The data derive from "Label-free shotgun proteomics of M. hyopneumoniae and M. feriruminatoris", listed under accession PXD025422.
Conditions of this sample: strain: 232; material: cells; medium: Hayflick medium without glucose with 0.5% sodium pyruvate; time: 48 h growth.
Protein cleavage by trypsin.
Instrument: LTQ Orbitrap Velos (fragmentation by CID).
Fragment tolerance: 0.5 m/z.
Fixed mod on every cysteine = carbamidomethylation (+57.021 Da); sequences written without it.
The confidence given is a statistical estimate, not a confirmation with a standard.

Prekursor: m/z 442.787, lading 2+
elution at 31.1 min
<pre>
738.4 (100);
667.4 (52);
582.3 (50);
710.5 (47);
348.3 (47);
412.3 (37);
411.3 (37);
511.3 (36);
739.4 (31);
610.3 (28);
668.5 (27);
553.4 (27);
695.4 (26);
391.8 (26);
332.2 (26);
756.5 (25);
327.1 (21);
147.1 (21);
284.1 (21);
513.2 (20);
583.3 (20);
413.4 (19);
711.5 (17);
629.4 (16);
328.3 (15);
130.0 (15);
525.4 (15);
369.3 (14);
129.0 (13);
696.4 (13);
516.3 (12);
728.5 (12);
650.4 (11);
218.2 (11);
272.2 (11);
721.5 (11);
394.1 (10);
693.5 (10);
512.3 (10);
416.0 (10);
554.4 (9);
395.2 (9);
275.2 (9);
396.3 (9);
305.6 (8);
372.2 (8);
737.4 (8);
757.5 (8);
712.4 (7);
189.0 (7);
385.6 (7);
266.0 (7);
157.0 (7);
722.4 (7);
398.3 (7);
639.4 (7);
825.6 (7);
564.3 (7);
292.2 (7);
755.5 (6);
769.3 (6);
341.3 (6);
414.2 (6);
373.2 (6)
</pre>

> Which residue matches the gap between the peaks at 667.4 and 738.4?
The separation is 71.0, consistent with alanine (A) at residue mass 71.0.

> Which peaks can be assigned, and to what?
b8 738.4 | b7 667.4 | b8 iso1 739.4 | b6 610.3 | b7 iso1 668.5 | b5 553.4 | y4 332.2 | y1 147.1 | y7 629.4 | y1-NH3 130.0 | b3 369.3 | a1 or y1-H2O 129.0 | y6 516.3 | y8 728.5 | b7-NH3 650.4 | y2 218.2 | b8-NH3 721.5 | b5 iso1 554.4 | y3 275.2 | a7 639.4 | a3 341.3

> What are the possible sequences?
RVLALGGAK 99%